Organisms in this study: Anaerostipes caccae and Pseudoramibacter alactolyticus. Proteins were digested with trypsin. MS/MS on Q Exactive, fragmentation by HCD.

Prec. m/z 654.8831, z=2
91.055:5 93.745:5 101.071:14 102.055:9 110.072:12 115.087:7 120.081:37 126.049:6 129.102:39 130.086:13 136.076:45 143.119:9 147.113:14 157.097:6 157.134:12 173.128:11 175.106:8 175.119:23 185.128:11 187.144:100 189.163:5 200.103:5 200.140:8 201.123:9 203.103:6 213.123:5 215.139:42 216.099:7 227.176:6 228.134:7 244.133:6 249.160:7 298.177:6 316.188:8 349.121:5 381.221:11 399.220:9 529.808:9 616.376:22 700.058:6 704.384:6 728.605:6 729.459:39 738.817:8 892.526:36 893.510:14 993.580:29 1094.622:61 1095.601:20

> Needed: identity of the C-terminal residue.
It is arginine (R).

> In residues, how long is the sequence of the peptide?
It contains 11 residues.

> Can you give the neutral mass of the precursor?
1307.752 Da, i.e. (m/z − 1.00728) × 2.

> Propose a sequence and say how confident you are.
TLTTYLNTLLR
Estimated confidence: almost certain

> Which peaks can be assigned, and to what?
175.12 is y1, 616.38 is y5, 729.46 is y6, 892.53 is y7, 993.58 is y8, 1094.62 is y9, 215.14 is b2, 316.19 is b3, 298.18 is b3-H2O, 399.22 is b4-H2O, 187.14 is a2, 175.11 is int(TT-CO), 200.14 is int(LN-CO), 203.10 is int(TT), 216.10 is int(NT), 227.18 is int(LL), 228.13 is int(LN), 136.08 is imm Y

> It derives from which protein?
Methyltransferase domain protein (ANACAC_03364, B0MIB0, Anaerostipes caccae), residues 193 to 203.

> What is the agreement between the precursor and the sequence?
By calculation the m/z is 654.8797, which means an error of +5.2 ppm.